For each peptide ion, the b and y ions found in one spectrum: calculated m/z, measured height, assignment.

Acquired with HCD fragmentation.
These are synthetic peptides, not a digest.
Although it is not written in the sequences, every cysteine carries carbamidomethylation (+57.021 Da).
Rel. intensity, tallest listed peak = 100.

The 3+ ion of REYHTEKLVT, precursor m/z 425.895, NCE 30
110.071; 33 = immonium H
120.066; 74 = y1
219.134; 12 = y2
286.151; 20 = b2
293.640; 29 = b4^2+
344.164; 7 = b5^2+
408.685; 21 = b6^2+
449.214; 40 = b3
460.313; 3 = y4
472.733; 80 = b7^2+
495.766; 1 = y8^2+
529.275; 100 = b8^2+
578.809; 20 = b9^2+
586.273; 20 = b4
589.356; 3 = y5
687.321; 6 = b5
690.403; 5 = y6
816.363; 23 = b6
944.458; 4 = b7

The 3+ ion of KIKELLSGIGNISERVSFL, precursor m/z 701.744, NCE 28
132.102; 28 = y1
242.186; 6 = b2
279.170; 23 = y2
366.202; 6 = y3
435.276; 7 = b8^2+
475.769; 4 = y8^2+
491.818; 12 = b9^2+
520.329; 4 = b10^2+
561.301; 2 = y10^2+
577.351; 29 = b11^2+
612.408; 6 = b5
621.372; 6 = y5
633.893; 17 = b12^2+
646.354; 6 = y12^2+
725.492; 7 = b6
750.414; 17 = y6
812.524; 5 = b7
819.981; 6 = b15^2+
837.446; 100 = y7
869.545; 28 = b8
913.031; 23 = b17^2+
950.531; 20 = y8
982.630; 11 = b9
986.565; 20 = b18^2+
1039.651; 10 = b10
1064.573; 12 = y9
1121.595; 31 = y10
1153.694; 11 = b11

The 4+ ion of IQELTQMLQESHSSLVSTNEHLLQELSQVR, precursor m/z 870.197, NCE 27
175.119; 5 = y1
242.150; 53 = b2
371.193; 26 = b3
484.277; 5 = b4
489.278; 4 = y4
585.324; 4 = b5
602.362; 4 = y5
611.849; 4 = y10^2+
827.431; 11 = y14^2+
844.423; 4 = b7
859.463; 9 = y7
876.966; 5 = y15^2+
878.788; 14 = y23^3+
922.468; 19 = y24^3+
956.478; 4 = b17^2+
959.475; 12 = b25^3+
965.154; 14 = y25^3+
972.547; 11 = y8
977.024; 4 = y17^2+
998.836; 46 = y26^3+
1020.540; 9 = y18^2+
1036.531; 30 = y27^3+
1079.545; 100 = y28^3+
1085.631; 4 = y9
1122.232; 5 = y29^3+
1132.585; 5 = y20^2+
1197.106; 7 = y21^2+
1222.690; 5 = y10
1383.198; 5 = y24^2+